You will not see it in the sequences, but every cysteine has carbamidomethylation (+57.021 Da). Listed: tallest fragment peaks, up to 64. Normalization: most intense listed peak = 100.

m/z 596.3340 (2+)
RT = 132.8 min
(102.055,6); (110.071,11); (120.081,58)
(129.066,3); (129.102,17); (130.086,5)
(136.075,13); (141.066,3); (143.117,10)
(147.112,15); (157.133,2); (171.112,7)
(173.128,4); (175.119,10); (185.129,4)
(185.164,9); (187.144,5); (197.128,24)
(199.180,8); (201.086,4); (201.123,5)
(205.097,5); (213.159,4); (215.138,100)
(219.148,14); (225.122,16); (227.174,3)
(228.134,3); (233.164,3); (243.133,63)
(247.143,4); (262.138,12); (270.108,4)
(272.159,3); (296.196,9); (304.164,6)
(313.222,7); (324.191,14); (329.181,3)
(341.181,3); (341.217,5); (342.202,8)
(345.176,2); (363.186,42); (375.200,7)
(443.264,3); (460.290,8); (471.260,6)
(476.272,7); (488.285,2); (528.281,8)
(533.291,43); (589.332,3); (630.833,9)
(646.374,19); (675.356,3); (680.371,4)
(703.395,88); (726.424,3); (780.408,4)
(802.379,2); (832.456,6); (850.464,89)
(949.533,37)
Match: ELVFGLGITDK
How sure: 0.99
PTMs: none; Molecular formula: C55H90N12O17; Intensity explained: 81%; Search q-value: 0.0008; Stretches of unproven order: E1-L2
Fragment assignments: 102.06: a1; 120.08: immonium F; 129.10: y1-H2O; 130.09: y1-NH3; 143.12: int GL-CO; 147.11: y1; 171.11: int GL; 185.16: int LV-CO; 205.10: int FG; 213.16: int LV; 215.14: a2; 219.15: int VF-CO; 225.12: b2-H2O; 228.13: int GLG; 243.13: b2; 247.14: int VF; 262.14: y2; 272.16: int GIT; 304.16: int VFG; 324.19: b3-H2O; 341.22: int GLGI; 342.20: b3; 345.18: y3-H2O; 363.19: y3; 375.20: int FGLG; 471.26: b4-H2O; 476.27: y4; 528.28: b5-H2O; 533.29: y5; 646.37: y6; 703.40: y7; 832.46: y8-H2O; 850.46: y8; 949.53: y9

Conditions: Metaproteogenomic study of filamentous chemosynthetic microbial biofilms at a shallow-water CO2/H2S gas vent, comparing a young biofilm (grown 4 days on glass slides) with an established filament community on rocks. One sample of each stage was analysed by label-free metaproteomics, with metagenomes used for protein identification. Sample details: organism: microbial mat metagenome (Epsilon- and Gammaproteobacteria); material: filamentous microbial biofilm; setting: shallow-water marine gas vent, about 3 m depth; extract: total protein, Laemmli buffer and urea, in-gel trypsin digest; method: label-free nanoLC-MS/MS, C18, Q Exactive HF, data-dependent acquisition. Protease for the digest: trypsin.